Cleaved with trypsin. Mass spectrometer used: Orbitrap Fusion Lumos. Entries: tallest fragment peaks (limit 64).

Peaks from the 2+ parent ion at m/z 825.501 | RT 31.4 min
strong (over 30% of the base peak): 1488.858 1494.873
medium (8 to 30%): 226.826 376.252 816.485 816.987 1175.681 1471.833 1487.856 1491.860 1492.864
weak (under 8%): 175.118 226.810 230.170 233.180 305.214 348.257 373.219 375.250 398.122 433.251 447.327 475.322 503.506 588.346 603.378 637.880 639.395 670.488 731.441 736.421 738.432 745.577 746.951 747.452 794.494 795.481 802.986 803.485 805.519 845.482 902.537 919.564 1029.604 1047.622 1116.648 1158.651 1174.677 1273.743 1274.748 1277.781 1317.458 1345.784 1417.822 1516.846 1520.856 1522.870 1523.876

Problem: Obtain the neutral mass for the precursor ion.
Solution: Computed: 1648.987 Da. Method: (m/z − 1.00728) × 2.

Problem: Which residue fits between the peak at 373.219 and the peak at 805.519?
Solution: Here the gap is 432.300, a match for lysine (K) with a TMTpro tag with its residue mass of 432.302.

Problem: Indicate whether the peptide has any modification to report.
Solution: Modified: yes (a TMTpro tag on the N-terminus and a TMTpro tag on K6).

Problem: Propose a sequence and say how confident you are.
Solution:
1. (+304.21)-AVQQNK(+304.21)PTR	firm, 99%

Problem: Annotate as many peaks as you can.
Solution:
816.987 → precursor-NH3^2
816.485 → precursor-H2O^2
376.252 → b1
1175.681 → y7
1274.748 → y8
475.322 → b2
373.219 → y3
639.395 → b6^2
175.118 → y1
1047.622 → y6
919.564 → y5
603.378 → b3
305.214 → whole tag
902.537 → y5-NH3
805.519 → y4
845.482 → b5
1158.651 → y7-NH3
637.880 → y8^2
731.441 → b4
1277.781 → b6
348.257 → a1
447.327 → a2
588.346 → y7^2
1029.604 → y6-H2O

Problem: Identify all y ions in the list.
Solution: y1, y3, y4, y5, y6, y7 and y8.

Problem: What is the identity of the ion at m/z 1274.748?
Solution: m/z 1274.748 = y8; the last 8 residues (VQQNKPTR), charge 1+.

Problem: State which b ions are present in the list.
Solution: b1, b2, b3, b4, b5 and b6.